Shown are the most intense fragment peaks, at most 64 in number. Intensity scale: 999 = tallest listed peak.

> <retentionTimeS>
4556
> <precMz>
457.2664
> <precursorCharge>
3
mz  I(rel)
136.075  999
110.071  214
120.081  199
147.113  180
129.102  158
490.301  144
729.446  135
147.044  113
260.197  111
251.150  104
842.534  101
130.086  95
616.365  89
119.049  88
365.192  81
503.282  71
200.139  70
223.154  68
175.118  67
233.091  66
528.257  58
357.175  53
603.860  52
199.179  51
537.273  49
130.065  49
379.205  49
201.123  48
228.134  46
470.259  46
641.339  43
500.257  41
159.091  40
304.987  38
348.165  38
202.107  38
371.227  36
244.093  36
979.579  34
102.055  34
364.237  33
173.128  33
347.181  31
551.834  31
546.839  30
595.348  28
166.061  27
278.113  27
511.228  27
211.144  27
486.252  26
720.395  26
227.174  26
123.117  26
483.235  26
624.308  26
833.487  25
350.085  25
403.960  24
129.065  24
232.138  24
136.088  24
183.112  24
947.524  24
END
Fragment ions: y_1 +K (147.113) | y_2 +L (260.197) | y_4 +NE (503.282) | y_5 +L (616.365) | y_6 +L (729.446) | y_7 +I (842.534) | y_8 +H (979.579) | y_8²⁺ (490.301) | y_9²⁺ +L (546.839) | y_10²⁺ +N (603.860) | b_2 +YN (278.113) | b_4 +LH (528.257) | b_5 +I (641.339) | y_1-H2O (129.102) | y_1-NH3 (130.086) | y_3-H2O (371.227) | y_4-NH3 (486.252) | y_10-NH3²⁺ (595.348) | b_4-NH3 (511.228) | b_5-NH3 (624.308) | internal IL-CO (199.179) | internal NL-CO (200.139) | internal LH-CO (223.154) | internal IL (227.174) | internal NL (228.134) | internal NE (244.093) | internal LH (251.150) | internal LNE (357.175) | internal LHI (364.237) | internal NLH (365.192) | internal LLNE (470.259) | imm. E (102.055) | imm. H (110.071) | imm. Y (136.075)
Best hit: YNLHILLNELK
How sure: 99%
Mods: none | Formula: C64H104N16O17 | Precursor mass error: +0.6 ppm | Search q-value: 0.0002 | Precursor neutral mass: 1368.777 Da | Order taken from the database: N8-E9

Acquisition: The protease used was trypsin. Measured on Q Exactive HF-X (HCD).